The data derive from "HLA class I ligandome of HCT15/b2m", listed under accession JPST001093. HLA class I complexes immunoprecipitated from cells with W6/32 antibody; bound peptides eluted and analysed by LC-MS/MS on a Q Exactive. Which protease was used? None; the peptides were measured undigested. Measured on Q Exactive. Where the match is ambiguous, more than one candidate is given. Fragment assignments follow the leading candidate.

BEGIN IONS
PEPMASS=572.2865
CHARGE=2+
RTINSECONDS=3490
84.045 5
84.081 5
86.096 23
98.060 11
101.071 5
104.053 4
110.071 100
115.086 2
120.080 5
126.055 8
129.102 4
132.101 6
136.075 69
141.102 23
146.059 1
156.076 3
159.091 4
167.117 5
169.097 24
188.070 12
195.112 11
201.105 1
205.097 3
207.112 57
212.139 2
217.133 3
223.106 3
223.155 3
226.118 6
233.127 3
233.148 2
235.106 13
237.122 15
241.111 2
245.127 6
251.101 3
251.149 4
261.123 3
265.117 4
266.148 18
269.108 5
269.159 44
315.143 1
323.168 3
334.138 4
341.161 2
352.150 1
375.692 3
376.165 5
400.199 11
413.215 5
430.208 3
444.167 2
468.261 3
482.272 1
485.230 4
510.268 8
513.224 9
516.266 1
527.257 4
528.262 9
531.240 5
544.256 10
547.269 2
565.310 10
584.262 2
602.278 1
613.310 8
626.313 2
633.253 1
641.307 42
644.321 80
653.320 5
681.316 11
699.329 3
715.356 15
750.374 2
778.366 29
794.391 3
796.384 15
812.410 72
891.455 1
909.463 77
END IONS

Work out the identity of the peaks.
immonium L/I at 86.096, immonium M at 104.053, immonium H at 110.071, immonium F at 120.080, y1 at 132.101, immonium Y at 136.075, internal PA-CO at 141.102, internal PP-CO at 167.117, internal PA at 169.097, internal PP at 195.112, a2 at 207.112, internal PF-CO at 217.133, internal YP-CO at 233.127, b2 at 235.106, internal PF at 245.127, y2-H2O at 251.149, internal YP at 261.123, internal PPA at 266.148, y2 at 269.159, internal PFM at 376.165, y3 at 400.199, internal PAPF at 413.215, internal PPAPF at 510.268, internal PFMH at 513.224, internal PAPFM at 544.256, y4 at 547.269, internal PPAPFM at 641.307, y5 at 644.321, internal PAPFMH at 681.316, y6 at 715.356, y7 at 812.410, y8 at 909.463

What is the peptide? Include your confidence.
AYPPAPFMHI
Confidence in the match: 99%
Also possible: nothing close

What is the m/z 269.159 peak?
m/z 269.159: y2, the last 2 residues (HI), charge 1+.